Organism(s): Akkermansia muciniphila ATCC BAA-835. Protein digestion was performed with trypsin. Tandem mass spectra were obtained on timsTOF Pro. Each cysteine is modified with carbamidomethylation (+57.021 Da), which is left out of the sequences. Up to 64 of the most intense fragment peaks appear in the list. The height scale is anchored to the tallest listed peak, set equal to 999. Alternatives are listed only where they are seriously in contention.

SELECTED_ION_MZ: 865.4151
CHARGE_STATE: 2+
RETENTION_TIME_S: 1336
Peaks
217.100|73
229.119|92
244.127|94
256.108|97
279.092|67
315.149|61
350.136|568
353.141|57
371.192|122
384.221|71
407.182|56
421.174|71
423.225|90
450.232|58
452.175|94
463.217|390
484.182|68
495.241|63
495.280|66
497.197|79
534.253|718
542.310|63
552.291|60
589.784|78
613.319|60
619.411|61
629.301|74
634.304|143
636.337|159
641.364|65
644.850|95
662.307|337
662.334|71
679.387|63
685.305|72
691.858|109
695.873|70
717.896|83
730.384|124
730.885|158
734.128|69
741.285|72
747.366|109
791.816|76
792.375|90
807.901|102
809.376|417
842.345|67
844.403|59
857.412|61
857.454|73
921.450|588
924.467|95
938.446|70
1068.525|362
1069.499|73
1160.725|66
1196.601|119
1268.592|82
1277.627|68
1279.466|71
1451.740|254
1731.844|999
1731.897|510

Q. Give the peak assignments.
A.
636.337	y6
921.450	y9
1068.525	y10
1196.601	y11
634.304	y12++
1451.740	y14
807.901	y15++
350.136	b3
463.217	b4
534.253	b5
662.307	b6
809.376	b7
589.784	y11-H2O++
384.221	int(ALAQ)

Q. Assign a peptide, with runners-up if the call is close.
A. DYALAQFGPMASTVMK
P(correct): 99%

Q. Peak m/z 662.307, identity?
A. The ion at m/z 662.307 is b6, corresponding to the first 6 residues (DYALAQ), charge 1+.

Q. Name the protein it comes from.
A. Uncharacterized protein (Amuc_0118, B2ULR9), residues 61 to 76.

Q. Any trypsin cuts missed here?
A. There are none.

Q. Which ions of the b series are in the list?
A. b3, b4, b5, b6 and b7.